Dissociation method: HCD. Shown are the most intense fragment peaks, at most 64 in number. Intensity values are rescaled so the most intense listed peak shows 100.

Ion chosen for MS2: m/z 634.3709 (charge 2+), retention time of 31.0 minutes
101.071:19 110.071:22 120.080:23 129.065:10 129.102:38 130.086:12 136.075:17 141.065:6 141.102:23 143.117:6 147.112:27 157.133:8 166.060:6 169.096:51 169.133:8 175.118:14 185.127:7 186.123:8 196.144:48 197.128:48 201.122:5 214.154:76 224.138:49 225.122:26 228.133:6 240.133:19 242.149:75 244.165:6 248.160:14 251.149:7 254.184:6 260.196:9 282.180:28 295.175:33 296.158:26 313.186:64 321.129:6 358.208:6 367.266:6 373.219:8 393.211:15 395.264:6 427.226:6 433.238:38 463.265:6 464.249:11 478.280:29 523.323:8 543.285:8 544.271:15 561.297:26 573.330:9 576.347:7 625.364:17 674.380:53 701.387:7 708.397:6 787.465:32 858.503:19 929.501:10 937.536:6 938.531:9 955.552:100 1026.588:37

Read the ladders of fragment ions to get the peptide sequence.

The 2+ precursor at m/z 634.3709 corresponds to a neutral mass of 1266.727 Da.

y series | from C-terminus | start H2O + H+ (19.018):
y1 147.112: +128.094 = K
y2 248.160: +101.048 = T
y4 433.238: +185.078 = a gap that may be A + N, or G + Q (this step gives no order)
y5 561.297: +128.059 = Q
y6 674.380: +113.083 = L/I
y7 787.465: +113.085 = L/I
y8 858.503: +71.038 = A
y9 955.552: +97.049 = P
y10 1026.588: +71.036 = A
Last y ion to whole peptide (MH+): 241.15 = a gap that may be L/I + Q (this step gives no order)

Reading from the N-terminal end, the b series starts at a proton (1.007):
b2 242.149: +241.142 = a gap that may be L/I + Q (this step gives no order)
b3 313.186: +71.037 = A

So far the sequence reads (241.142 Da)APALLQ(185.078 Da)TK, with masses in place of the unread parts. I and L are not distinguished.

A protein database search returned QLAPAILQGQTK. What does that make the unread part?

241.142: QL, 241.143 by calculation
185.078: GQ, 185.080 by calculation
The whole peptide comes to 1266.730 Da, against 1266.727 measured.

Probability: 99%
Explained peaks:
101.071  a1
129.102  y1-H2O
130.086  y1-NH3
141.102  int. AP-CO
147.112  y1
157.133  int. LA-CO
169.096  int. AP
185.127  int. LA
214.154  a2
224.138  b2-H2O
225.122  b2-NH3
240.133  int. APA
242.149  b2
248.160  y2
282.180  int. LAP
295.175  b3-H2O
296.158  b3-NH3
313.186  b3
358.208  y3-H2O
393.211  b4-NH3
395.264  int. PAIL
427.226  int. LQGQ
433.238  y4
463.265  b5-H2O
464.249  b5-NH3
478.280  y9++
523.323  int. PAILQ
543.285  y5-H2O
544.271  y5-NH3
561.297  y5
576.347  b6-H2O
625.364  p-H2O++
674.380  y6
787.465  y7
858.503  y8
937.536  y9-H2O
938.531  y9-NH3
955.552  y9
1026.588  y10